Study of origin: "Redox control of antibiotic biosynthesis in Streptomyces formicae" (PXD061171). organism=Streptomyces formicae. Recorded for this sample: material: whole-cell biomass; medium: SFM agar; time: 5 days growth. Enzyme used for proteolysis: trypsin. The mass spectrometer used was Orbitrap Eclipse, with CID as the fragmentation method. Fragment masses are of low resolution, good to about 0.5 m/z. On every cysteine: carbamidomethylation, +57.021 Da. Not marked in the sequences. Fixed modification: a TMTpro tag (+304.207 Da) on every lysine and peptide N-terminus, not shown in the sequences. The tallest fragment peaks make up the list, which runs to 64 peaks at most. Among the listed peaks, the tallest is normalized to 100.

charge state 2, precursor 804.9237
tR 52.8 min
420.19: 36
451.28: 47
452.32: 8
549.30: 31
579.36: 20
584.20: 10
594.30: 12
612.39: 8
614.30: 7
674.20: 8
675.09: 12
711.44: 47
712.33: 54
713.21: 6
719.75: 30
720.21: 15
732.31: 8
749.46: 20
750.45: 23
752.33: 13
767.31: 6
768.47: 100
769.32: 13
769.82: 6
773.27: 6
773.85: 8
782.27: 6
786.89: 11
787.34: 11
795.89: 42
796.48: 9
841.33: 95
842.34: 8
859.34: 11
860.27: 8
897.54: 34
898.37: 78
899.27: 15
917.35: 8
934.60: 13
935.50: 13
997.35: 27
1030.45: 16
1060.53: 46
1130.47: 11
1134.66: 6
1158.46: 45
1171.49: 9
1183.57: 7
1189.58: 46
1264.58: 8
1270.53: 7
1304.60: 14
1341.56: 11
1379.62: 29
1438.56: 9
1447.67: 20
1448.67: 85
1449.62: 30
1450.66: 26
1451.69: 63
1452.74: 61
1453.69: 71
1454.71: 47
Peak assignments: [(451.28, "y1 +K"), (614.30, "y2 +Y"), (711.44, "y3 +P"), (768.47, "y4 +G"), (897.54, "y5 +E"), (1060.53, "y6 +Y"), (1189.58, "y7 +E"), (420.19, "b1 +D"), (549.30, "b2 +E"), (712.33, "b3 +Y"), (841.33, "b4 +E"), (898.37, "b5 +G"), (1158.46, "b7 +PY"), (750.45, "y4-H2O"), (1171.49, "y7-H2O"), (1130.47, "a7"), (795.89, "precursor-H2O^2"), (452.32, "y1 13C"), (713.21, "b3 13C"), (769.32, "y4 13C"), (842.34, "b4 13C"), (899.27, "b5 13C")]
Possible peptides:
* DEYEGPYK, 0.99
Formula: C61[13C]14H111N11[15N]4O23
Precursor error: +0.0 ppm
Share of listed intensity explained: 50%
Bonds covered: 7 of 7
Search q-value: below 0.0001
Protein match: ABC transport protein BldKB (KY5_5222c, A0A291QEL2)
Residues: 189-196
Order taken from the database: none